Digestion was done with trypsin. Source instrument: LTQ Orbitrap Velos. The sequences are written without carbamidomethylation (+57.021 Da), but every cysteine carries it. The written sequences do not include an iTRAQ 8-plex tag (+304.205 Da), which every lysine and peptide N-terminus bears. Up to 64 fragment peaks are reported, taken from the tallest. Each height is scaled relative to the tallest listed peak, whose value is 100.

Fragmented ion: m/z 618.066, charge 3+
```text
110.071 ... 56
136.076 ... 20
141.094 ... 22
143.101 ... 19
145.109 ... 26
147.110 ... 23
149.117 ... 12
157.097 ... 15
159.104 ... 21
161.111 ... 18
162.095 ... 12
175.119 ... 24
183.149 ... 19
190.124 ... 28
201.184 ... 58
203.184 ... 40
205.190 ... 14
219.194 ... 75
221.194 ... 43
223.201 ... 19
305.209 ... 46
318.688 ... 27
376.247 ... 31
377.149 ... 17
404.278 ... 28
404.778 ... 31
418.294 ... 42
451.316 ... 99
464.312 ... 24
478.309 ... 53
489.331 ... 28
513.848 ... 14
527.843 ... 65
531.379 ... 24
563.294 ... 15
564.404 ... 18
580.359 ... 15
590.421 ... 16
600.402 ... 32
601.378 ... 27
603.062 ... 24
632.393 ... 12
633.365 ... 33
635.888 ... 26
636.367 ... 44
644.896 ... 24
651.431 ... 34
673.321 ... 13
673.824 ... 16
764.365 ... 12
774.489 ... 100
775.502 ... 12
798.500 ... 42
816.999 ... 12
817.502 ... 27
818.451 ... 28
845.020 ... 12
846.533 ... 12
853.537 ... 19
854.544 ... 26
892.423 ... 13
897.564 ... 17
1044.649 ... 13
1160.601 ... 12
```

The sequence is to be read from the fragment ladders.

At charge 3+, a precursor m/z of 618.066 gives a neutral mass of 1851.176 Da.

y ladder, starting at 19.018 for water plus a proton, read from the C-terminus:
y1 451.316: +432.298 = K(+304.21)
y2 564.404: +113.088 = L/I
y3 651.431: +87.027 = S
y4 798.500: +147.069 = F
y5 897.564: +99.064 = V
y6 1044.649: +147.085 = F
Mass difference, last y ion to MH+: 807.53 = tentatively A + K(+304.21), after taking off the terminal +304.21, order unknown

Sequence with mass gaps: [807.53 Da]FVFSLK. Any L could be I.

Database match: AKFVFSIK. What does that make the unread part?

[iTRAQ8plex]-AK[iTRAQ8plex] weighs 807.543, for the gap of 807.53.
Its calculated mass is 1851.175 Da, and the precursor gives 1851.176.

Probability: 99%
Peak labels: 451.316 = y_1, 527.843 = b_4²⁺, 478.309 = b_3²⁺, 305.209 = intact tag, 798.500 = y_4, 651.431 = y_3, 376.247 = b_1, 404.778 = b_2²⁺, 601.378 = b_5²⁺, 635.888 = b_6-H2O²⁺, 644.896 = b_6²⁺, 564.404 = y_2, 897.564 = y_5, 1044.649 = y_6